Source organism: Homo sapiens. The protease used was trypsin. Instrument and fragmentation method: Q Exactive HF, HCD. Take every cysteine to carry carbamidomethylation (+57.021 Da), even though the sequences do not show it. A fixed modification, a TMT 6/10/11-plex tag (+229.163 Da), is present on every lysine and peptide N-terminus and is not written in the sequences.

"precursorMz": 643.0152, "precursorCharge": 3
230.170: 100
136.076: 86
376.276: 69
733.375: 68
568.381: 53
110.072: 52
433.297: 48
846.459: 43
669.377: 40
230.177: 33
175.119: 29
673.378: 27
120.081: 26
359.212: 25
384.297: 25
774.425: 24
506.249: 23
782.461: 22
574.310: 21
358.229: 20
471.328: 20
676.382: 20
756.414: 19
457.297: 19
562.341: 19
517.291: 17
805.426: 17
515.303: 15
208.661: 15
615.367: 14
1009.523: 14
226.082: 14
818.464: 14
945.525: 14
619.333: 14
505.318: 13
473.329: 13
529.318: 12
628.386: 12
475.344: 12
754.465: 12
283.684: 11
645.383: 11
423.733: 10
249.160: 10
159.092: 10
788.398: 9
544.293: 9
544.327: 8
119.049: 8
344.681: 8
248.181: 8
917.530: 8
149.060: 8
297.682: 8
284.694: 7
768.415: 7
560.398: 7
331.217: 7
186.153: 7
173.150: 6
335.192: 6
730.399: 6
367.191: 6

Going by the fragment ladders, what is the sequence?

Precursor neutral mass is 1926.024 Da (m/z 643.0152, charge state 3+).

y ladder, read from the C-terminal end, beginning with water plus a proton (19.018):
y1 376.276: +357.258 = K(+229.16)
y2 433.297: +57.021 = G
y3 562.341: +129.044 = E
y4 676.382: +114.041 = N
y5 805.426: +129.044 = E
From: last y ion; to: whole peptide (MH+); difference: 1121.61 = a gap of unknown composition

b ladder as read from the N-terminus, with a proton (1.007) as the base:
b1 359.212: +358.205 = E with the terminal +229.16
b2 506.249: +147.037 = M(+15.99)
b3 619.333: +113.084 = L/I
b4 733.375: +114.042 = N
b5 846.459: +113.084 = L/I
b6 1009.523: +163.064 = Y

Given the precursor mass, the b ion at 1009.523 and the y ion at 805.426 break bonds that are 113.09 apart: L/I

Record: peptide EM(ox)LNLYIENEGK, matched; mass 1926.017 Da, calculated. The steps do not tell L from I, so the letters chosen there are not shown by the ladders.

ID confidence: 0.99
Marked peaks: imm Y = 136.076; intact tag = 230.170; a1 = 331.217; b1 = 359.212; y1 = 376.276; y2 = 433.297; b2 = 506.249; y3-H2O = 544.327; y3 = 562.341; b3 = 619.333; b4-CH4SO = 669.377; y4 = 676.382; b4 = 733.375; b5-CH4SO = 782.461; y5-NH3 = 788.398; y5 = 805.426; a5 = 818.464; b5 = 846.459; b6-CH4SO = 945.525; b6 = 1009.523